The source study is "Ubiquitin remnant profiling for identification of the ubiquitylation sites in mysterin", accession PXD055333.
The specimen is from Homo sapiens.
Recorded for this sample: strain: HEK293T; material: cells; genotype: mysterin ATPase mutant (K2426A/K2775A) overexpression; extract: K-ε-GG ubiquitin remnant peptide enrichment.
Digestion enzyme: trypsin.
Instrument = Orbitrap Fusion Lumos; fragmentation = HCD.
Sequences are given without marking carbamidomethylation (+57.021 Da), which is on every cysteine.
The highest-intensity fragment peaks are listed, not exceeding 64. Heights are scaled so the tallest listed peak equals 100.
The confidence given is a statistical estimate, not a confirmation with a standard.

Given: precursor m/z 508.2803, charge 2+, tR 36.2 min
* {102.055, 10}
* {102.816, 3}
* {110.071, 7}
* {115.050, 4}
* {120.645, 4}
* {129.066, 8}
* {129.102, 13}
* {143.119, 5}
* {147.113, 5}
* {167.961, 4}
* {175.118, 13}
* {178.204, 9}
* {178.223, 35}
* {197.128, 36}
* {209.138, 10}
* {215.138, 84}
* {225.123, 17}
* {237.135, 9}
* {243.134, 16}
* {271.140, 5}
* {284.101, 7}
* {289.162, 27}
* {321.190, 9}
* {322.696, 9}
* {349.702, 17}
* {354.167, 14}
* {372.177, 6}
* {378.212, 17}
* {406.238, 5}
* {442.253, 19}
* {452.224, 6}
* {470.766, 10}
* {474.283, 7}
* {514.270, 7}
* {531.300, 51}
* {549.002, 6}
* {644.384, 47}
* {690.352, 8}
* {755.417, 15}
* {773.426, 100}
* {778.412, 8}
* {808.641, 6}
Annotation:
| m/z | ion |
|---|---|
| 175.12 | y1 |
| 289.16 | y2 |
| 531.30 | y3 |
| 644.38 | y4 |
| 322.70 | y4++ |
| 773.43 | y5 |
| 243.13 | b2 |
| 372.18 | b3 |
| 514.27 | y3-NH3 |
| 755.42 | y5-H2O |
| 378.21 | y5-H2O++ |
| 225.12 | b2-H2O |
| 354.17 | b3-H2O |
| 102.06 | a1 |
| 215.14 | a2 |
Suggested sequence: EIELK(gg)NR (very high, 98%)
Mods: a diglycine remnant of ubiquitin on K5; Theoretical neutral mass: 1014.5458 Da; Backbone bonds with an ion: 5 of 6; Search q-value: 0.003; Organism: Homo sapiens; Neutral mass: 1014.546 Da; Order not shown by the fragments: E1-I2